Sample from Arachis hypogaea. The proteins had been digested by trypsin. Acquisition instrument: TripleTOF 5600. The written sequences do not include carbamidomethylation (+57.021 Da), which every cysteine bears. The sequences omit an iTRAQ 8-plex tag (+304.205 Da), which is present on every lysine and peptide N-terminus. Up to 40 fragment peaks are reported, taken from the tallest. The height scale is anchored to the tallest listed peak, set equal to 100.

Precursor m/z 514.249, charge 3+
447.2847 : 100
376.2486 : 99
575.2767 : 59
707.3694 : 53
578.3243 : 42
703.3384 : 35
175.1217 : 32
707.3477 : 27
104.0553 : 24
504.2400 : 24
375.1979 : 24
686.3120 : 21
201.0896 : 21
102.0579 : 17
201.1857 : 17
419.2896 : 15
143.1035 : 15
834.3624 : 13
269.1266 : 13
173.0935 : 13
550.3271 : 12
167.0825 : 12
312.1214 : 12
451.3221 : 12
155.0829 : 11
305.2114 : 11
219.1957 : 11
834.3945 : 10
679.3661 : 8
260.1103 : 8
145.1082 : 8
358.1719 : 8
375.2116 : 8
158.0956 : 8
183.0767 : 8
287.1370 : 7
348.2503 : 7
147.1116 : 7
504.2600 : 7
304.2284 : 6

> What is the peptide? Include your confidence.
#1 AAMEMQAEAER [0.99]

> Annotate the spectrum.
175.12: y1, 375.20: y3, 504.24: y4, 575.28: y5, 703.34: y6, 376.25: b1, 447.28: b2, 578.32: b3, 707.37: b4, 287.14: y2-NH3, 358.17: y3-NH3, 686.31: y6-NH3, 348.25: a1, 419.29: a2, 550.33: a3, 305.21: tag ion

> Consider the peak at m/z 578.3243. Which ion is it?
m/z 578.3243 = b3; the first 3 residues (AAM), charge 1+.

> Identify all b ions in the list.
b1, b2, b3 and b4.